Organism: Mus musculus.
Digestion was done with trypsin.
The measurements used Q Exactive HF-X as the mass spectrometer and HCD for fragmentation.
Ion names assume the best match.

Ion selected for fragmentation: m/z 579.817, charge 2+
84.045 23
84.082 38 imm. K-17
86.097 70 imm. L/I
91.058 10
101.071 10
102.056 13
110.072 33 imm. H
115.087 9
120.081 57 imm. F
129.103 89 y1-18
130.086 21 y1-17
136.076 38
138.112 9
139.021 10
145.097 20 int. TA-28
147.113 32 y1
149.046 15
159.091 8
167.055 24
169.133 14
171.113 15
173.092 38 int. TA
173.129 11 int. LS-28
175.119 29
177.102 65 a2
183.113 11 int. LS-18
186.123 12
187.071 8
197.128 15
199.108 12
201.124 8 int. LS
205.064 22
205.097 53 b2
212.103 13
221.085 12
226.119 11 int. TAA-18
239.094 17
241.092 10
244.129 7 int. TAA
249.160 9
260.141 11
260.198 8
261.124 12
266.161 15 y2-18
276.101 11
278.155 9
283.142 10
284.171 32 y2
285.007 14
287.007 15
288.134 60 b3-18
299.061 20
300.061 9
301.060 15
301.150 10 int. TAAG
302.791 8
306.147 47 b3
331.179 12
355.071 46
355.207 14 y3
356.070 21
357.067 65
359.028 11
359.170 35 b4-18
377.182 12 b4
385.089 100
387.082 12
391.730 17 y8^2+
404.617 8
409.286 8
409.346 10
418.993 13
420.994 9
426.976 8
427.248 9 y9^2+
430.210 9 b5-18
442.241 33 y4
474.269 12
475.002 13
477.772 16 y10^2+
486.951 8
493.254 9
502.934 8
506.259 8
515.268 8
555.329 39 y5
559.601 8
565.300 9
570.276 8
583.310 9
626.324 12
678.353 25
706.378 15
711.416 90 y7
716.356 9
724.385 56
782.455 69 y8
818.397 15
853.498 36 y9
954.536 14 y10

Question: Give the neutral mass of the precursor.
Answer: Evaluating 2 × (m/z − 1.00728) gives 1157.619 Da.

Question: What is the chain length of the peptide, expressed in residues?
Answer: 12 residues in total.

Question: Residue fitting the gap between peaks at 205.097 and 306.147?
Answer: The spacing of 101.050 matches threonine (T), whose residue mass is 101.048.

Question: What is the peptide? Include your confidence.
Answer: GFTAAGVLSAHK
P(correct): 0.99